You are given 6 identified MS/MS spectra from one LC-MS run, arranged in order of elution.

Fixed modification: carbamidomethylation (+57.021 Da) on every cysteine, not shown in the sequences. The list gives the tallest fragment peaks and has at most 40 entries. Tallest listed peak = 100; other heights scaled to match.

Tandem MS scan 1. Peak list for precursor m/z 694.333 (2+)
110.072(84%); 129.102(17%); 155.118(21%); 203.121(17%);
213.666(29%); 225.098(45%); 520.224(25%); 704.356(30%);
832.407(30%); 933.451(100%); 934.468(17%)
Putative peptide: VMSHTQALGQCR
Est. probability: 0.90
Annotation: 110.072 [imm H], 203.121 [a2], 225.098 [int SH], 520.224 [y4], 704.356 [y6], 832.407 [y7], 933.451 [y8]

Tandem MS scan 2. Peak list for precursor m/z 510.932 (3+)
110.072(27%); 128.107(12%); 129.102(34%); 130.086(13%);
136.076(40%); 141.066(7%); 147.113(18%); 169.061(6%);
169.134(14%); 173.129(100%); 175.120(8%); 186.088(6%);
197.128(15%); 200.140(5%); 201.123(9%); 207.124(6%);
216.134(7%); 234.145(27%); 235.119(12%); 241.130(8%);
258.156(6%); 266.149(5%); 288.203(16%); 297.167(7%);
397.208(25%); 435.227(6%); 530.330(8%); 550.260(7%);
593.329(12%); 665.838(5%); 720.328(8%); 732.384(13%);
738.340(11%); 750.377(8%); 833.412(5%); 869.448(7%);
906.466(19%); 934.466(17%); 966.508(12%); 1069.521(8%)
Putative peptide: TVTRYETSPVYSK
Est. probability: 0.99
Annotation: 129.102 [y1-H2O], 130.086 [y1-NH3], 136.076 [imm Y], 147.113 [y1], 169.134 [int PV-CO], 173.129 [a2], 197.128 [int PV], 201.123 [b2], 216.134 [y2-H2O], 234.145 [y2], 258.156 [int TR], 297.167 [y5++], 397.208 [y3], 550.260 [int TRYE], 593.329 [y5], 665.838 [y11++], 750.377 [b6], 833.412 [b7-H2O]

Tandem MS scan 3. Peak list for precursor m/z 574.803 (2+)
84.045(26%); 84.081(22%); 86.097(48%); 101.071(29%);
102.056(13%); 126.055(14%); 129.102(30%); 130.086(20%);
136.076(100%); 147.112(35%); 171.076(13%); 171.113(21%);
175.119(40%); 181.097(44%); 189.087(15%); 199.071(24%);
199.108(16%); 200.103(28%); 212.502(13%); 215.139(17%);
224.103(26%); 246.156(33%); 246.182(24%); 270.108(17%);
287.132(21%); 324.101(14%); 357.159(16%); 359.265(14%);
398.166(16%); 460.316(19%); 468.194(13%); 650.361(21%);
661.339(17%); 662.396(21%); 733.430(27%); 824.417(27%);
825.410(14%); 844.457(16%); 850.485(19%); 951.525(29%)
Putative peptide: ESAQAAMTLVK
Est. probability: 0.99
Annotation: 84.045 [imm E-H2O], 84.081 [imm K-NH3], 86.097 [imm L/I], 101.071 [imm Q], 102.056 [a1], 129.102 [y1-H2O], 130.086 [y1-NH3], 147.112 [y1], 189.087 [a2], 199.071 [b2-H2O], 246.182 [y2], 270.108 [b3-H2O], 359.265 [y3], 398.166 [b4-H2O], 460.316 [y4], 662.396 [y6], 733.430 [y7], 844.457 [y8-NH3]

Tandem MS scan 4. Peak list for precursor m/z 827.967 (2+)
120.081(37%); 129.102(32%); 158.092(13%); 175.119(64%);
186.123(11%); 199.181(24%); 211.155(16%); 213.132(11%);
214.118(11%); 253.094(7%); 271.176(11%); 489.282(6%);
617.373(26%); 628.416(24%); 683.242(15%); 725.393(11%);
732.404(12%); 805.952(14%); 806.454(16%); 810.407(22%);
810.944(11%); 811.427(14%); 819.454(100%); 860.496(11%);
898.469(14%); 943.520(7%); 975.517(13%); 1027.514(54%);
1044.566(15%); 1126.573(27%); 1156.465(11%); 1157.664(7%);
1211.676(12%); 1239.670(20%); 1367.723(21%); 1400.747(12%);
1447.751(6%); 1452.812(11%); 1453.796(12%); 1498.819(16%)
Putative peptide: RVNQLTDAEVLQIR
Est. probability: 0.99
Annotation: 158.092 [y1-NH3], 175.119 [y1], 186.123 [int VN-CO], 214.118 [int VN], 271.176 [y2-NH3], 628.416 [y5], 810.407 [b7-NH3], 819.454 [p-NH3++], 898.469 [b8], 943.520 [y8], 1027.514 [b9], 1044.566 [y9], 1126.573 [b10], 1211.676 [a11], 1239.670 [b11], 1367.723 [b12], 1498.819 [y13]

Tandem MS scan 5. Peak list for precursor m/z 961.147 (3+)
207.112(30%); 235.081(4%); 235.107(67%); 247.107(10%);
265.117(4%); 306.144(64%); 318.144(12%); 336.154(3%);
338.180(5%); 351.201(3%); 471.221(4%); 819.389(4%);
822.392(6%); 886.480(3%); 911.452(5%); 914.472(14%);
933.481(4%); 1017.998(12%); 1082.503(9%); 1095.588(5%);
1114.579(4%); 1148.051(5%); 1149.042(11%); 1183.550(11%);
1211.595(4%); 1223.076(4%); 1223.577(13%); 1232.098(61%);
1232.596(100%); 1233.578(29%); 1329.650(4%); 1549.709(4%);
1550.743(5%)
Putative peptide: AYALPAMENVALWHERDISHSSVER
Est. probability: 0.90
Annotation: 207.112 [a2], 235.107 [b2], 306.144 [b3], 338.180 [int ISH], 819.389 [y13++], 911.452 [y15++], 914.472 [y8], 1017.998 [y17++], 1148.051 [y19++], 1183.550 [y20++], 1223.076 [y21-H2O++], 1223.577 [y21-NH3++], 1232.098 [y21++], 1232.596 [y21++ 13C], 1550.743 [b14-NH3]

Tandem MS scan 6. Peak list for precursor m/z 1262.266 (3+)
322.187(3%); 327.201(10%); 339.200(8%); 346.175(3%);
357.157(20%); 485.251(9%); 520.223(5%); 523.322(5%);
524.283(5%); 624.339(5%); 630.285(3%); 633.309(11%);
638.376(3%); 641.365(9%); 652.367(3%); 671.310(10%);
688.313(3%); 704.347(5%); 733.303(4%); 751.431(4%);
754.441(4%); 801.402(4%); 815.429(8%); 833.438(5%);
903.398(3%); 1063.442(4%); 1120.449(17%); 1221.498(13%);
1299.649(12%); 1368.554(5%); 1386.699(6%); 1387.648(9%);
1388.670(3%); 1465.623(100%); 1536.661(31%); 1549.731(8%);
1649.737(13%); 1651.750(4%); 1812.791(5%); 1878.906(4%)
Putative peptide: GALEYSIVVAATASDPAPMQYLAPFTGCTMGEYFR
Est. probability: 0.90
Annotation: 322.187 [y2], 346.175 [int PFT], 357.157 [int PMQ], 485.251 [y3], 520.223 [int PMQY], 671.310 [y5], 688.313 [int PAPMQY], 733.303 [y12++], 815.429 [b8-H2O], 833.438 [b8], 903.398 [y7], 1063.442 [y8], 1120.449 [y9], 1221.498 [y10], 1368.554 [y11], 1465.623 [y12], 1536.661 [y13], 1649.737 [y14], 1812.791 [y15]

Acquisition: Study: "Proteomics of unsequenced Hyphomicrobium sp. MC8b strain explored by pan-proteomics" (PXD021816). The sample was taken from Hyphomicrobium sp. MC8b. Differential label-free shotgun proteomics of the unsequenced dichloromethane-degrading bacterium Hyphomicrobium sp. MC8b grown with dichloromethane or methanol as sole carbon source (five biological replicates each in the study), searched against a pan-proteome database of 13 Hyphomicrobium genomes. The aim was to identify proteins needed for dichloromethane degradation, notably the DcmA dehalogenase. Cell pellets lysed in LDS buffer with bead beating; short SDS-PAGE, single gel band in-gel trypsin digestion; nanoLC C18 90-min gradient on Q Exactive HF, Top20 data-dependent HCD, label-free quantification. Conditions of this sample: strain: MC8b; material: cells; medium: mineral minimal medium; time: exponential phase; genome: PRJEB40967. Enzymatic digestion was performed using trypsin. For these measurements the instrument was Q Exactive HF.